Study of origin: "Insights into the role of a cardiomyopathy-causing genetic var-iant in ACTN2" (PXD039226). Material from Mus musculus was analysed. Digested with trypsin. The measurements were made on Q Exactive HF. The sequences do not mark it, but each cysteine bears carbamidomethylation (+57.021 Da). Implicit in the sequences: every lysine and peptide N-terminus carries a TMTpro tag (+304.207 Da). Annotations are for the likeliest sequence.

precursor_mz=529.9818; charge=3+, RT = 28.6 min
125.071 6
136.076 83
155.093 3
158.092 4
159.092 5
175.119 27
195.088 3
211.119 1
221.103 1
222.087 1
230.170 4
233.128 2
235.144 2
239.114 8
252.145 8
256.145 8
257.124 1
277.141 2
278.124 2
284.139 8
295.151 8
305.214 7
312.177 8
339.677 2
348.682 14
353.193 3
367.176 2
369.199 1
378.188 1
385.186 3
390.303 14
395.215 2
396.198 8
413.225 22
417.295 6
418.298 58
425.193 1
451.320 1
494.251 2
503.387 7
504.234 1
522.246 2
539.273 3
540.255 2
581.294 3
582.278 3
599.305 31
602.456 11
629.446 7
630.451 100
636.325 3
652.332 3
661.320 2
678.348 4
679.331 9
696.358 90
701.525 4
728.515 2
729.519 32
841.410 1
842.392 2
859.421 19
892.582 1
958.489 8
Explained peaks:
  630.451 b3
  696.358 y5
  136.076 immonium Y
  418.298 b1
  729.519 b4
  599.305 y4
  175.119 y1
  413.225 y3
  859.421 y6
  348.682 y5++
  390.303 a1
  602.456 a3
  679.331 y5-NH3
  958.489 y7
  256.145 PW-CO internal
  284.139 PW internal
  295.151 y2-NH3
  239.114 TH internal
  312.177 y2
  396.198 y3-NH3
  503.387 a2
  305.214 whole tag
  159.092 immonium W
  158.092 y1-NH3
  701.525 a4
  678.348 y5-H2O
  582.278 y4-NH3
  385.186 PWT internal
  353.193 y8+++
  581.294 y4-H2O
  842.392 y6-NH3
  339.677 y5-H2O++
  522.246 PWTH internal
  367.176 PWT-H2O internal
  395.215 y3-H2O
  425.193 WTH internal
  841.410 y6-H2O
  892.582 b5
  221.103 TH-H2O internal
  211.119 TH-CO internal
Shortlist:
1. LLVVYPWTHR: 0.99
PTMs: only the fixed ones
Chemical formula: C71[13C]7H119N17[15N]2O16
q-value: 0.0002
Organism: Mus musculus
Measured neutral mass: 1586.924 Da